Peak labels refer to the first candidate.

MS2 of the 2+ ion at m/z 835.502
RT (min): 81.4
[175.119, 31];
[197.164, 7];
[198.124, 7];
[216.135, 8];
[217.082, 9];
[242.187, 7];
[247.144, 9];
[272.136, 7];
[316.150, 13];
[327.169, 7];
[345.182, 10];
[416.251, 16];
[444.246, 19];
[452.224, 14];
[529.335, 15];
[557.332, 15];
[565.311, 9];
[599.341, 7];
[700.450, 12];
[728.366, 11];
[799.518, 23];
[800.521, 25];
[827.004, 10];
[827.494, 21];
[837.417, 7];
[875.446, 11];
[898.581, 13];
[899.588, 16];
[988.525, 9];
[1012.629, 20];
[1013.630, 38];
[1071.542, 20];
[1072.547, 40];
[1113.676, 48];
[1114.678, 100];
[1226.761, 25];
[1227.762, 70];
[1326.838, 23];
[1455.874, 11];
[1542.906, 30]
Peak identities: y1 +R 175.119 | y5 700.450 | y6 +V 799.518 | y7 +V 898.581 | y8 +N 1012.629 | y9 +T 1113.676 | y10 +I 1226.761 | b2 +KS 216.135 | b3 +E 345.182 | b4 +V 444.246 | b5 +I 557.332 | b2-H2O 198.124 | b3-H2O 327.169 | a4 416.251 | a5 529.335 | int. SEV 316.150
Candidate peptides:
* KSEVITNVVNK(cam)LIR (favoured, 70%)
* other (outside chance, 30%)
Precursor neutral mass: 1668.989 Da

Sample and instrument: This sample is of Bombyx mori origin. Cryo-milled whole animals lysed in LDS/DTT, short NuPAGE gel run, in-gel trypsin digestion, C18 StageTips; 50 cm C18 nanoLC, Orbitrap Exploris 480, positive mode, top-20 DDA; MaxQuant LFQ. The sample: material: whole animal; time: egg, freshly laid (white); stage: egg. Peptides were produced with trypsin as the protease. Instrument: Orbitrap Exploris 480 (fragmentation by HCD).